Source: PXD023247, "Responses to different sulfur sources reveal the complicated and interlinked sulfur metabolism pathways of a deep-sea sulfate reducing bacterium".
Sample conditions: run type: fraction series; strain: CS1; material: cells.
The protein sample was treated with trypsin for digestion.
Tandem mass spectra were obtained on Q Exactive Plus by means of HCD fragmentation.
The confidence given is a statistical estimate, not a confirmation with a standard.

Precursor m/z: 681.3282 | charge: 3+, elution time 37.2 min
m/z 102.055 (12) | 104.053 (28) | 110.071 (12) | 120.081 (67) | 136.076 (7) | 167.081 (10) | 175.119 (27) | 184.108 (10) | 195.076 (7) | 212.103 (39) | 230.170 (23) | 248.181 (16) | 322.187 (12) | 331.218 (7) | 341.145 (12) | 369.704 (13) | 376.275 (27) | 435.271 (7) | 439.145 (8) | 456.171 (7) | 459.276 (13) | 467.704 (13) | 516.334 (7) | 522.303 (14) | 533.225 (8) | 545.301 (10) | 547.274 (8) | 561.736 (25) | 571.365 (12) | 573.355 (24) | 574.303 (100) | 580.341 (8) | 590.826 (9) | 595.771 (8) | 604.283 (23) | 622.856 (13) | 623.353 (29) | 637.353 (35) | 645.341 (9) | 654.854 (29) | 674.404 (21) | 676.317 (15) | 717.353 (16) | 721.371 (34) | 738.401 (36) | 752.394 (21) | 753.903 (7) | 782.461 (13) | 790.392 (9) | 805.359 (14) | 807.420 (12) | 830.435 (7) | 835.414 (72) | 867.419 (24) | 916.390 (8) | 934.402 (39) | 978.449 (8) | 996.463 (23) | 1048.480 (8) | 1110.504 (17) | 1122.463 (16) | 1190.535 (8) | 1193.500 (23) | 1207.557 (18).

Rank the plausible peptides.
(+229.16)-TGADFNPNEDETSLFR (0.99)

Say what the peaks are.
574.303 [b4] | 835.414 [b6] | 120.081 [imm(F)] | 212.103 [NP internal] | 721.371 [b5] | 623.353 [y5] | 175.119 [y1] | 867.419 [y7] | 604.283 [y10²⁺] | 230.170 [intact tag] | 996.463 [y8] | 752.394 [y6] | 1207.557 [y10] | 1110.504 [y9] | 522.303 [y4] | 459.276 [b3] | 341.145 [PNE internal] | 807.420 [a6] | 322.187 [y2] | 102.055 [imm(E)] | 184.108 [NP-CO internal] | 595.771 [y10-NH3²⁺] | 978.449 [y8-H2O] | 1190.535 [y10-NH3] | 456.171 [PNED internal] | 331.218 [b1] | 435.271 [y3]

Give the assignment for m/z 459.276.
The ion at m/z 459.276 is b3, corresponding to the first 3 residues (TGA), charge 1+.